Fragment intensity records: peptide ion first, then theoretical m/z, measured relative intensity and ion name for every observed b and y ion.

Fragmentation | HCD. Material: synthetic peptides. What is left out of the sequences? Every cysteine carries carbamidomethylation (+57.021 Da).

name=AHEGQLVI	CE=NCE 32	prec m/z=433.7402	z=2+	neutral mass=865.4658
#m/z	Int.	label
132.102	4399	y1
209.103	2199	b2
231.170	1200	y2
262.117	500	b5(2+)
338.146	1800	b3
395.167	800	b4
523.226	9999	b5
636.310	8798	b6
735.378	1100	b7

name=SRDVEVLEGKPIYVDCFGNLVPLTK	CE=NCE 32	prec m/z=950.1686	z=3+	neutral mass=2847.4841
#m/z	Int.	label
147.113	1100	y1
248.160	2300	y2
361.245	600	y3
458.297	9999	y4
557.299	500	b10(2+)
557.366	400	y5
587.278	1800	b5
605.825	1200	b11(2+)
662.367	700	b12(2+)
686.347	1999	b6
793.433	400	b14(2+)
799.431	2400	b7
841.514	900	y8
928.473	3100	b8
985.495	1800	b9
1004.496	400	b17(2+)
1090.028	900	b19(2+)
1113.590	3999	b10
1146.570	1600	b20(2+)
1148.613	600	y10
1196.104	500	b21(2+)
1263.640	1300	y11
1323.727	400	b12
1362.709	700	y12
1486.790	300	b13
1525.772	600	y13
1735.909	300	y15

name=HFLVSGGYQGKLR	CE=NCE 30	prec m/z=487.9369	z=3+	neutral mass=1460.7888
#m/z	Int.	label
175.119	1700	y1
237.163	600	y4(2+)
285.135	6000	b2
288.203	1300	y2
301.193	700	y5(2+)
349.685	600	b7(2+)
382.724	1100	y6(2+)
398.219	2099	b3
411.235	800	y7(2+)
416.298	1100	y3
439.746	1500	y8(2+)
473.319	9999	y4
483.262	4499	y9(2+)
497.287	2199	b4
532.796	2700	y10(2+)
589.338	2900	y11(2+)
601.378	6601	y5
641.341	800	b6
662.872	2199	y12(2+)
698.362	7099	b7
764.441	800	y6
821.463	700	y7
861.425	1999	b8
878.484	2199	y8
965.516	5800	y9
1064.585	1400	y10

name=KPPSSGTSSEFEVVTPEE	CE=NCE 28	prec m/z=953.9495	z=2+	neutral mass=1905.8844
#m/z	Int.	label
148.060	200	y1
226.155	200	b2
277.103	600	y2
374.156	9999	y3
410.240	100	b4
475.203	3300	y4
553.262	100	b11(2+)
617.783	800	b12(2+)
667.317	500	b13(2+)
716.851	200	b14(2+)
767.375	700	b15(2+)
958.448	400	b10
1105.516	400	b11
1234.559	1200	b12
1333.627	1500	b13
1432.695	1899	b14
1533.743	3100	b15

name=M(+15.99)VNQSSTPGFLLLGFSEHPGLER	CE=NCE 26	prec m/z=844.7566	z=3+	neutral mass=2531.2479
#m/z	Int.	label
175.119	500	y1
247.111	4199	b2
304.162	100	y2
354.693	300	y6(2+)
361.154	2199	b3
462.730	300	y8(2+)
489.213	2199	b4
536.265	400	y9(2+)
564.775	700	y10(2+)
571.320	3401	y5
576.245	1400	b5
621.317	800	y11(2+)
677.859	600	y12(2+)
708.379	1200	y6
734.401	500	y13(2+)
764.324	500	b7
807.936	200	y14(2+)
836.446	500	y15(2+)
837.421	600	y7
884.973	9999	y16(2+)
924.453	1400	y8
935.497	2800	y17(2+)
979.013	4699	y18(2+)
981.475	100	b18(2+)
1022.529	7997	y19(2+)
1065.467	400	b10
1071.522	1100	y9
1086.558	2800	y20(2+)
1128.543	4499	y10
1143.579	7699	y21(2+)
1178.551	400	b11
1179.575	100	b22(2+)
1193.114	500	y22(2+)
1241.627	1800	y11
1354.711	900	y12
1467.795	400	y13
1768.938	400	y16

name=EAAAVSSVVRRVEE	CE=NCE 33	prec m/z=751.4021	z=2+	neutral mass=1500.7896
#m/z	Int.	label
148.060	200	y1
201.087	1400	b2
272.124	5497	b3
343.161	5600	b4
442.230	1200	b5
443.759	200	y7(2+)
487.275	400	y8(2+)
529.262	400	b6
530.791	200	y9(2+)
532.273	500	y4
563.820	1400	b11(2+)
580.325	200	y10(2+)
613.354	600	b12(2+)
615.844	400	y11(2+)
651.362	500	y12(2+)
677.875	3899	b13(2+)
686.881	9999	y13(2+)
886.510	400	y7
970.532	400	b10
1060.575	400	y9
1159.643	200	y10
1230.680	200	y11

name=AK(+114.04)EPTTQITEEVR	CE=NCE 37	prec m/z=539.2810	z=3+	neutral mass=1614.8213
#m/z	Int.	label
175.119	1999	y1
274.187	3200	y2
314.182	900	b2
317.164	200	y5(2+)
321.166	200	b5(2+)
403.230	1800	y3
443.225	2600	b3
532.273	2900	y4
540.278	200	b4
587.309	200	y10(2+)
633.320	9999	y5
641.325	1500	b5
742.373	500	b6
746.404	5600	y6
870.432	1300	b7
874.463	1300	y7
975.511	400	y8
1173.611	200	y10

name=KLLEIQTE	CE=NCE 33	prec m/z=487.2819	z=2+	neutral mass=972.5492
#m/z	Int.	label
148.060	9198	y1
242.186	1300	b2
249.108	9999	y2
299.202	200	b5(2+)
355.270	2300	b3
377.167	500	y3
413.755	200	b7(2+)
484.313	4299	b4
597.397	5497	b5
725.456	2400	b6
826.503	600	b7